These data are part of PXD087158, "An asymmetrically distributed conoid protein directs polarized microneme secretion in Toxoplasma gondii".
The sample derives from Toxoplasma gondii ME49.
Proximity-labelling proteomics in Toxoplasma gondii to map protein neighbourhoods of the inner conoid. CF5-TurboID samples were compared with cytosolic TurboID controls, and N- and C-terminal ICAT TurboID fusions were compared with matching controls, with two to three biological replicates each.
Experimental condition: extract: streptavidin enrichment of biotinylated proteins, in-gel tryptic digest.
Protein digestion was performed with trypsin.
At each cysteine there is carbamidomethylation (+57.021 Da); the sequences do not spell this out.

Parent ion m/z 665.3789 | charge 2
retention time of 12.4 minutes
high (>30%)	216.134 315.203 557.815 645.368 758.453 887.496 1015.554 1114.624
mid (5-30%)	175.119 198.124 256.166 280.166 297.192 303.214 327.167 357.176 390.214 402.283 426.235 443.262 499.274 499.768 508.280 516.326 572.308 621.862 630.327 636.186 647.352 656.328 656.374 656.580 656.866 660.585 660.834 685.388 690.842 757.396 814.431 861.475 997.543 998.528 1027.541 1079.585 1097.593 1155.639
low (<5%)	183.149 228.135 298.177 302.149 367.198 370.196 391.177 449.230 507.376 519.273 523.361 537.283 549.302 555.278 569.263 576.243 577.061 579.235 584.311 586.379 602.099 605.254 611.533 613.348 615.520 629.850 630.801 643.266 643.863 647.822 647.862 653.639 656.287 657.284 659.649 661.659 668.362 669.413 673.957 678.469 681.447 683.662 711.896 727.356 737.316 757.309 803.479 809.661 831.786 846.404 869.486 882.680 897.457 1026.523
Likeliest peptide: SKVQEIENVKR
Probability correct: 99%
Precursor mass error: +1.5 ppm | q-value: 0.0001 | Protein: Splicing factor Cactin (TGME49_244380, S8GPP8) | Location: 110-120 | Protein's organism: Toxoplasma gondii | Precursor neutral mass: 1328.743 Da
Ions assigned: 1015.55 is y8+, 1114.62 is y9+, 216.13 is b2+, 557.82 is y9++, 887.50 is y7+, 758.45 is y6+, 315.20 is b3+, 645.37 is y5+, 656.87 is precursor-NH3++, 175.12 is y1+, 656.37 is precursor-H2O++, 297.19 is b3-H2O+, 516.33 is y4+, 572.31 is b5+, 1155.64 is b10+, 621.86 is y10++, 508.28 is y8++, 303.21 is y2+, 998.53 is y8-NH3+, 198.12 is b2-H2O+, 499.77 is y8-NH3++, 685.39 is b6+, 1027.54 is b9+, 402.28 is y3+, 997.54 is y8-H2O+, 443.26 is b4+, 357.18 is int(VQE), 499.27 is y8-H2O++, 426.24 is b4-NH3+, 1097.59 is y9-NH3+, 814.43 is b7+, 555.28 is b5-NH3+, 613.35 is y10-NH3++, 228.14 is int(VQ), 869.49 is y7-H2O+, 298.18 is b3-NH3+, 549.30 is y9-NH3++, 668.36 is b6-NH3+